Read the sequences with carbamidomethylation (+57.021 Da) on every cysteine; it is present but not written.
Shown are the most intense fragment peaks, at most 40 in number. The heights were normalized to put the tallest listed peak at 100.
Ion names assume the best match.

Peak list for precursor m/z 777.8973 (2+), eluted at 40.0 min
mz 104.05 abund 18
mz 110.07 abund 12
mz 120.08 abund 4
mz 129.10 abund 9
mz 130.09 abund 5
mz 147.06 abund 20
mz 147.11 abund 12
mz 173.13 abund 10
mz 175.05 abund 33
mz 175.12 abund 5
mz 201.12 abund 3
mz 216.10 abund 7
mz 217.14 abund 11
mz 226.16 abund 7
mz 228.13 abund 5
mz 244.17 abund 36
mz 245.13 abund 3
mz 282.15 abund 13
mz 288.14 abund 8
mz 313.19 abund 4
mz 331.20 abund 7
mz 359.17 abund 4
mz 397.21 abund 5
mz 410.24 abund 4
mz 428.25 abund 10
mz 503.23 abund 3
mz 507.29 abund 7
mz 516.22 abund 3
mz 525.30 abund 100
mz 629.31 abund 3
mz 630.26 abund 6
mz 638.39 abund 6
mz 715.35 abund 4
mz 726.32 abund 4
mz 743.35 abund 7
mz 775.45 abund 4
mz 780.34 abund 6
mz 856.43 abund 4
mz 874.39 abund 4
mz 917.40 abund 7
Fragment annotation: 147.11 is y1 +K, 244.17 is y2 +P, 331.20 is y3 +S, 428.25 is y4 +P, 525.30 is y5 +P, 638.39 is y6 +L, 775.45 is y7 +H, 175.05 is b1 +(carb)-M, 288.14 is b2 +L, 503.23 is b4 +NT, 780.34 is b6 +NY, 917.40 is b7 +H, 129.10 is y1-H2O, 130.09 is y1-NH3, 226.16 is y2-H2O, 313.19 is y3-H2O, 410.24 is y4-H2O, 507.29 is y5-H2O, 147.06 is a1, 216.10 is NT internal, 228.13 is LN internal, 282.15 is PPS internal, 516.22 is TNYH internal, 104.05 is imm M, 110.07 is imm H
Proposed peptides:
1. (carb)-MLNTNYHLPPSPK - firm, 99%
Monoisotopic mass: 1553.7660 Da
Precursor error: +9.0 ppm
Matched intensity: 82%
Protein match: ATP synthase F(0) complex subunit 8 (MT-ATP8, P03928)
Location: 28-40
Taxon: Homo sapiens
Residues whose order the peaks leave open: N3-T4, N5-Y6

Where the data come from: Source organism: Homo sapiens. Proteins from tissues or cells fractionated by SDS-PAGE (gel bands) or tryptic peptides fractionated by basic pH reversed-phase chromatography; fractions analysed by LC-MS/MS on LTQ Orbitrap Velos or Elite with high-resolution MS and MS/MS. Conditions of this sample: clinical group: histologically normal; time: adult; material: CD4+ T cells; extract: basic reversed-phase peptide fractionation; method: basic reversed-phase fractionation, LTQ Orbitrap Velos; fraction: 22. The sample was digested using trypsin. Fragmented using HCD.